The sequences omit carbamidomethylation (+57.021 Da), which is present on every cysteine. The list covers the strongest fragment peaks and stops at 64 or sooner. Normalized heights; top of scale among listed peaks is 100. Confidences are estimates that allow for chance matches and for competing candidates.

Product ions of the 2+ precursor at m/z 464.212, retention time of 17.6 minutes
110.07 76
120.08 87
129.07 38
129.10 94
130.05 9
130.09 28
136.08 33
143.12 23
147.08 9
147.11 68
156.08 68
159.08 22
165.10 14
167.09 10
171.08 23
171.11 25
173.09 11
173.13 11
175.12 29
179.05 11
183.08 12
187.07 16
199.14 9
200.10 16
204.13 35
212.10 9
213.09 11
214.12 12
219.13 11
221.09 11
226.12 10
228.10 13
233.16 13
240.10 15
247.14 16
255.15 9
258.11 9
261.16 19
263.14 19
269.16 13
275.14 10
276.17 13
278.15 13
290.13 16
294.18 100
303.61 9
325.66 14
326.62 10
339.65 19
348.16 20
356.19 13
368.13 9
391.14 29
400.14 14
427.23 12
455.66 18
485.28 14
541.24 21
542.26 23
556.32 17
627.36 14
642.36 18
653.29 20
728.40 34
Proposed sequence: AGEQDASIH [very high]
PTMs: none
Monoisotopic mass: 926.4094 Da
Intensity explained: 21%
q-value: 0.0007
Protein: Neural cell adhesion molecule 1 (NCAM1, P31836)
Organism: Bos taurus
Cleavage: one end was not made by the enzyme
Fragment ions:
110.07 76 imm. H
120.08 87 ?
129.07 38 b2
129.10 94 ?
130.05 9 ?
130.09 28 ?
136.08 33 ?
143.12 23 ?
147.08 9 ?
147.11 68 ?
156.08 68 y1
159.08 22 ?
165.10 14 ?
167.09 10 ?
171.08 23 ?
171.11 25 ?
173.09 11 ?
173.13 11 ?
175.12 29 ?
179.05 11 ?
183.08 12 ?
187.07 16 ?
199.14 9 ?
200.10 16 ?
204.13 35 ?
212.10 9 ?
213.09 11 ?
214.12 12 y4^2
219.13 11 ?
221.09 11 ?
226.12 10 ?
228.10 13 ?
233.16 13 ?
240.10 15 b3-18
247.14 16 ?
255.15 9 ?
258.11 9 b3
261.16 19 ?
263.14 19 ?
269.16 13 y2
275.14 10 ?
276.17 13 ?
278.15 13 ?
290.13 16 ?
294.18 100 ?
303.61 9 ?
325.66 14 ?
326.62 10 ?
339.65 19 ?
348.16 20 ?
356.19 13 y3
368.13 9 ?
391.14 29 ?
400.14 14 ?
427.23 12 y4
455.66 18 ?
485.28 14 ?
541.24 21 ?
542.26 23 y5
556.32 17 ?
627.36 14 ?
642.36 18 ?
653.29 20 y6-17
728.40 34 ?

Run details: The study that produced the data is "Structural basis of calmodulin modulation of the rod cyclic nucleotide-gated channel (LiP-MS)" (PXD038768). Origin (species): Bos taurus. Limited proteolysis coupled to mass spectrometry (LiP-MS) was used to map structural changes in the rod cyclic nucleotide-gated channel when it binds calmodulin, directly in native bovine rod outer segment membranes. Membrane suspensions were incubated with increasing amounts of calmodulin (0-3 ug) and briefly digested with proteinase K (LiP), or mock-treated with water as trypsin-only controls, in quadruplicates. The proteins were cleaved with trypsin. Setup: Orbitrap Exploris 480, HCD.